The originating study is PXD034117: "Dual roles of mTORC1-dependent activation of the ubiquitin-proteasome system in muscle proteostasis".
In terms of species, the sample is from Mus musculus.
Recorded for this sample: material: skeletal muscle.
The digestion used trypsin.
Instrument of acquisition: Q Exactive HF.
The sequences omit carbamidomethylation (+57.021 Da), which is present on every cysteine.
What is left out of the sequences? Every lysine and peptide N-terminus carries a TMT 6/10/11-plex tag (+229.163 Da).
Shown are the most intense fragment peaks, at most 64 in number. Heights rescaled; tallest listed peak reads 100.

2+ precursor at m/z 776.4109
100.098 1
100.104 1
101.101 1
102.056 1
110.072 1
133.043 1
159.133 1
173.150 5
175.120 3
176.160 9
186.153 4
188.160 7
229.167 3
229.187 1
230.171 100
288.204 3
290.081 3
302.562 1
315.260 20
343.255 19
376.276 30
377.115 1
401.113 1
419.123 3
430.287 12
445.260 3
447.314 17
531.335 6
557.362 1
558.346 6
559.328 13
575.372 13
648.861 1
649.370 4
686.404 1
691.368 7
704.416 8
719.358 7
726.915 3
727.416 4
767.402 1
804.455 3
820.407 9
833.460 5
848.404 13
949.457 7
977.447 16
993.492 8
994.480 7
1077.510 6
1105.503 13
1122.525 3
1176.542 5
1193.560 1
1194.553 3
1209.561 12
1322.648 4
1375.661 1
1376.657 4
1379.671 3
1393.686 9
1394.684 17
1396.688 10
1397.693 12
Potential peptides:
1. LSECEEQAK - 0.99
Modified residues: only the fixed ones | Monoisotopic mass: 1550.8016 Da | Intensity explained: 74%
Fragment annotation: 376.276 (y1) | 447.314 (y2) | 575.372 (y3) | 704.416 (y4) | 833.460 (y5) | 993.492 (y6) | 1122.525 (y7) | 1209.561 (y8) | 343.255 (b1) | 430.287 (b2) | 559.328 (b3) | 719.358 (b4) | 848.404 (b5) | 977.447 (b6) | 1105.503 (b7) | 1176.542 (b8) | 557.362 (y3-H2O) | 558.346 (y3-NH3) | 686.404 (y4-H2O) | 315.260 (a1) | 531.335 (a3) | 691.368 (a4) | 820.407 (a5) | 949.457 (a6) | 1077.510 (a7) | 767.402 (precursor-H2O^2) | 290.081 (internal-EC) | 377.115 (internal-SEC) | 401.113 (internal-ECE-H2O) | 419.123 (internal-ECE) | 102.056 (immonium E) | 133.043 (immonium C(cam)) | 230.171 (intact tag)